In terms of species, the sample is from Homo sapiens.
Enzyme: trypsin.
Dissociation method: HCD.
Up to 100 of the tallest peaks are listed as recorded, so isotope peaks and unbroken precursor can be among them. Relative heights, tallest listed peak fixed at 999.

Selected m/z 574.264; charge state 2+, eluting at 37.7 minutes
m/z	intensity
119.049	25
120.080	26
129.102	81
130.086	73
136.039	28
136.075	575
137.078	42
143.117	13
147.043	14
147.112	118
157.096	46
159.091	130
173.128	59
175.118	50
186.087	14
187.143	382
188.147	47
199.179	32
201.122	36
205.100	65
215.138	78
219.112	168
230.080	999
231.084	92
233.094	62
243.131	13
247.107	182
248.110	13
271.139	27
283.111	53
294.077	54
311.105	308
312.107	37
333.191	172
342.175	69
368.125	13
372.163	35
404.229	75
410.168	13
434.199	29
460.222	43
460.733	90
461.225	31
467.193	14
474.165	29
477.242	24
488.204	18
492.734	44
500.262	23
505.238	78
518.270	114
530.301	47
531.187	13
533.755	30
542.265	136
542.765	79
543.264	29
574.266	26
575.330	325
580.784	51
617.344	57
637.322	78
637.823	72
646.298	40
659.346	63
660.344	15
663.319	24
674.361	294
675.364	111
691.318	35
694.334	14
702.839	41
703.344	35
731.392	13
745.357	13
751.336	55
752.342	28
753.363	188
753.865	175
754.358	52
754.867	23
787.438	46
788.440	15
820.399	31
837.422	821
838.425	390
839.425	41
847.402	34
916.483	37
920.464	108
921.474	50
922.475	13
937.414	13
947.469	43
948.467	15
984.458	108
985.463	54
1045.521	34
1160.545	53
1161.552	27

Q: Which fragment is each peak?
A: [(147.11, "y1"), (333.19, "y2"), (404.23, "y3"), (518.27, "y4"), (617.34, "y5"), (674.36, "y6"), (837.42, "y7"), (984.46, "y8"), (492.73, "y8++"), (311.11, "b2"), (474.17, "b3"), (531.19, "b4"), (129.10, "y1-H2O"), (130.09, "y1-NH3"), (500.26, "y4-H2O"), (820.40, "y7-NH3"), (920.46, "y8-CH4SO"), (460.73, "y8-CH4SO++"), (247.11, "b2-CH4SO"), (410.17, "b3-CH4SO"), (467.19, "b4-CH4SO"), (751.34, "b7-CH4SO"), (937.41, "b8-CH4SO"), (283.11, "a2"), (542.27, "parent-CH4SO++"), (574.27, "parent++"), (157.10, "int(GV)"), (186.09, "int(NA)"), (271.14, "int(GVN)"), (342.18, "int(GVNA)"), (368.13, "int(M[+15.9949]YG)"), (372.16, "int(NAW)"), (434.20, "int(YGVN)"), (136.08, "immonium Y"), (159.09, "immonium W"), (137.08, "immonium Y isotope"), (248.11, "b2-CH4SO isotope"), (312.11, "b2 isotope"), (542.77, "parent-CH4SO++ isotope"), (543.26, "parent-CH4SO++ 2nd isotope"), (675.36, "y6 isotope"), (752.34, "b7-CH4SO isotope"), (838.43, "y7 isotope"), (839.43, "y7 2nd isotope"), (921.47, "y8-CH4SO isotope"), (922.48, "y8-CH4SO 2nd isotope"), (985.46, "y8 isotope")]

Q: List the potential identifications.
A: YM[+15.9949]YGVNAWK (secure)

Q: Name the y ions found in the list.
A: y1, y2, y3, y4, y5, y6, y7 and y8.

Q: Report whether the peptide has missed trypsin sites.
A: No missed cleavages.